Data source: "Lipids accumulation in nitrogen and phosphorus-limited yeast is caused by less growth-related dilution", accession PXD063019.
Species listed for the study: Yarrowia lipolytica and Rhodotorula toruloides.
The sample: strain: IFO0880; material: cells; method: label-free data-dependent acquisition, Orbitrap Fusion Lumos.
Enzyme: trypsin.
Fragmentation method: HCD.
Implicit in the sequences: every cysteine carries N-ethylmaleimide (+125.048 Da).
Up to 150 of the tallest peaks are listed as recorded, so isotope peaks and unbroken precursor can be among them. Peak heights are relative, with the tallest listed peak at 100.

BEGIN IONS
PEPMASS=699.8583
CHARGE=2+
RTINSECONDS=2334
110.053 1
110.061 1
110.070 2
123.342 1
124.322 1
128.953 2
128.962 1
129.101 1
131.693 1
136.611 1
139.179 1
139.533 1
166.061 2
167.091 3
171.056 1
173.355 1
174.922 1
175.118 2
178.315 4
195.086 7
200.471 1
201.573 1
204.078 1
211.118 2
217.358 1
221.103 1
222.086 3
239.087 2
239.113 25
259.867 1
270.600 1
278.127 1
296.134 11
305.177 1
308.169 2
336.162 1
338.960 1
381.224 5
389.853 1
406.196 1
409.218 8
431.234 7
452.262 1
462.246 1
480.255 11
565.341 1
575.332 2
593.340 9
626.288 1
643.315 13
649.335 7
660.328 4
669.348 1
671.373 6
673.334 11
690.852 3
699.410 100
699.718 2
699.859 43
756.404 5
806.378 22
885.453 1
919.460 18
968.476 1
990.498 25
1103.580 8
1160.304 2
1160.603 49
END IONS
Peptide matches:
#1 THGLAIYPDQAGR (0.99)
Elemental formula: C61H95N19O19 | Cleavages seen: 9 of 12 | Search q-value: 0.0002 | Source protein: Pre-mRNA-splicing factor SYF1 (FGENESH: predicted gene_4.98, A0A0K3CGZ9) | Position in protein: 419-431 | Measured neutral mass: 1397.702 Da | Residues whose order the peaks leave open: P8-D9, Q10-G12
Labelled peaks:
ion	m/z
y1+	175.118
y4+	431.234
y6+	643.315
y7+	806.378
y8+	919.460
y9+	990.498
y10+	1103.580
y11+	1160.603
y12++	649.335
b2+	239.113
b3+	296.134
b4+	409.218
b5+	480.255
b6+	593.340
b7+	756.404
b9+	968.476
y6-NH3+	626.288
b2-H2O+	221.103
b3-H2O+	278.127
b5-H2O+	462.246
b6-H2O+	575.332
a2+	211.118
a4+	381.224
a5+	452.262
a6+	565.341
precursor-H2O++	690.852
precursor++	699.859
internal HG-CO	167.091
internal HG	195.086
internal HGL	308.169
immonium H	110.070